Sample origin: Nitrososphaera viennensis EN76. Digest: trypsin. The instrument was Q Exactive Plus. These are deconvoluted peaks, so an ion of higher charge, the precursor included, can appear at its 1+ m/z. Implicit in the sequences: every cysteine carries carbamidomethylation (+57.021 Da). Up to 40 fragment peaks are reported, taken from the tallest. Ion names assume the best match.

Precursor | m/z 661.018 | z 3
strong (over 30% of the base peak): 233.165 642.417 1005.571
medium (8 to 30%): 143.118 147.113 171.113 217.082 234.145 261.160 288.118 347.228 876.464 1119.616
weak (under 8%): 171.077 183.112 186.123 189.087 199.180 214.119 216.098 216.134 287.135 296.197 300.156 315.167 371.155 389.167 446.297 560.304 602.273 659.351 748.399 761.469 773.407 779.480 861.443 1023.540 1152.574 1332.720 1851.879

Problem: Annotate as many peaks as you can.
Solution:
m/z 147.113: y1
m/z 234.145: y2
m/z 347.228: y3
m/z 446.297: y4
m/z 642.417: y6
m/z 779.480: y7
m/z 1005.571: y9
m/z 1119.616: y10
m/z 1332.720: y12
m/z 261.160: b2
m/z 216.134: y2-H2O
m/z 761.469: y7-H2O
m/z 233.165: a2
m/z 186.123: internal-NV-CO
m/z 189.087: internal-TD-CO
m/z 214.119: internal-NV
m/z 216.098: internal-TN
m/z 217.082: internal-TD
m/z 287.135: internal-ATN
m/z 288.118: internal-TDA
m/z 296.197: internal-PVV
m/z 315.167: internal-TNV
m/z 389.167: internal-TDAT
m/z 659.351: internal-PEHPVV

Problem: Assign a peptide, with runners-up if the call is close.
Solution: FLTDATNVNPEHPVVISK (confident)

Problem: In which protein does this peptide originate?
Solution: Carbamoyl phosphate synthase arginine-specific large chain (carB, A0A060HEI9), residues 676 to 693.

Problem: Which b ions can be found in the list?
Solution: b2.